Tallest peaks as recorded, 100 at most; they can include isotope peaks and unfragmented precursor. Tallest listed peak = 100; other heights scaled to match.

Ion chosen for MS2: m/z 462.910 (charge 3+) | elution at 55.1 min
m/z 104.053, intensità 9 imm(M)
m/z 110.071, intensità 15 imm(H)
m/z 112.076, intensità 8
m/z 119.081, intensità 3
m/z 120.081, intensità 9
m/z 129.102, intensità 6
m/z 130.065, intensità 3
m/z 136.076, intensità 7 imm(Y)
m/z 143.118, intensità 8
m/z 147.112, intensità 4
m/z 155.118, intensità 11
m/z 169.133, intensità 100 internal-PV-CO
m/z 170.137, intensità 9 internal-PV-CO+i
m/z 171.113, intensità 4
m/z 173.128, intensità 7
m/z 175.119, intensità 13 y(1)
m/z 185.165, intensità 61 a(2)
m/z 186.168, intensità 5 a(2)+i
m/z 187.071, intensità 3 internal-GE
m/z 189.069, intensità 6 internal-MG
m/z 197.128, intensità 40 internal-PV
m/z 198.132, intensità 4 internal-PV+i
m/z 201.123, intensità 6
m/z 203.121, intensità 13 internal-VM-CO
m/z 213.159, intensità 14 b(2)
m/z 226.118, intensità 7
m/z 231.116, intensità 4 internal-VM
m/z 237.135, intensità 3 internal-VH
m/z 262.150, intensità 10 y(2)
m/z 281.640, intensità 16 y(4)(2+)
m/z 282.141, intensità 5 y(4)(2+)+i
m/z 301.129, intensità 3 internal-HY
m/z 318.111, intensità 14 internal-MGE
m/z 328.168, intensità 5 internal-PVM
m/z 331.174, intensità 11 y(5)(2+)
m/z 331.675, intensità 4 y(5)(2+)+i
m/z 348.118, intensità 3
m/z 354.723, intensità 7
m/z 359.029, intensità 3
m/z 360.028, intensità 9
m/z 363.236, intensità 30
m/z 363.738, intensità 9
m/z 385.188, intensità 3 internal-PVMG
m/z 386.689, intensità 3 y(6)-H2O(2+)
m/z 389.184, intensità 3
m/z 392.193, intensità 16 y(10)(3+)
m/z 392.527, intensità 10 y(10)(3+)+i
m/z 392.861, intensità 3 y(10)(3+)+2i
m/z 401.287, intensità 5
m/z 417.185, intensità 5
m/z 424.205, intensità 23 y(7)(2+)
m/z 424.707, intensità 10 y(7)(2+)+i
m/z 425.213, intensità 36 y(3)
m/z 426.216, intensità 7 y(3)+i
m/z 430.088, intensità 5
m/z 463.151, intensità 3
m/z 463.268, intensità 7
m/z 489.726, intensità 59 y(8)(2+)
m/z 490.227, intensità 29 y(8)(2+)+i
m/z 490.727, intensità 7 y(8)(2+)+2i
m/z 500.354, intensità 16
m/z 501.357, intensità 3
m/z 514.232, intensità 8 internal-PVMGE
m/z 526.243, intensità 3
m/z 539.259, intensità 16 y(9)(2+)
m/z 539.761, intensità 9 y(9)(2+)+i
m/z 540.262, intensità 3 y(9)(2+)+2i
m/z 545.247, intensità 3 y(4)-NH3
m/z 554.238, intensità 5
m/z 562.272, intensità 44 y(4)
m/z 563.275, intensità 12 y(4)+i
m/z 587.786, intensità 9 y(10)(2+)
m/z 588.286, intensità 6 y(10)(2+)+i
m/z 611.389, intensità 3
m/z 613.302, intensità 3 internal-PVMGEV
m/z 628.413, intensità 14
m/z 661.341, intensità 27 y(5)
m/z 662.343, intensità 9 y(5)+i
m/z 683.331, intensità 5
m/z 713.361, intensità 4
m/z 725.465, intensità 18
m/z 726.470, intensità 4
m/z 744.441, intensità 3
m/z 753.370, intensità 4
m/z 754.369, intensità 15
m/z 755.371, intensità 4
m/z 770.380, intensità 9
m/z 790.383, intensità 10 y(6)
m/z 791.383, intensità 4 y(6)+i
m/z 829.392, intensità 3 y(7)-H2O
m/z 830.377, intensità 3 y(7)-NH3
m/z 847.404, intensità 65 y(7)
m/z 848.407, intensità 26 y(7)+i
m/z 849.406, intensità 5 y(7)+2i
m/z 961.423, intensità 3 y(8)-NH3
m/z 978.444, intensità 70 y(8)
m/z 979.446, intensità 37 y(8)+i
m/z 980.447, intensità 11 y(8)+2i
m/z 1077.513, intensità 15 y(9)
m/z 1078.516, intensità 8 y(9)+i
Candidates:
1) VLPVMGEVHYSR, probability 0.99
PTMs: none | Matched intensity: 78% | Bonds covered: 10 of 11 | From protein: Beta-galactosidase (PBR_1041, D8DSW0) | Organism: Segatella baroniae | Residues whose order the peaks leave open: V1-L2

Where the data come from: Biological source: Segatella baroniae B14. Protein extraction, SDS-PAGE, in-gel tryptic digest, STAGE tips; nano-LC (C18, 110 min gradient) on Q Exactive HF-X, label-free quantification with MaxQuant. The sample: strain: B14; material: cells; medium: M2-B. The proteins had been digested by trypsin. Fragmentation type: HCD.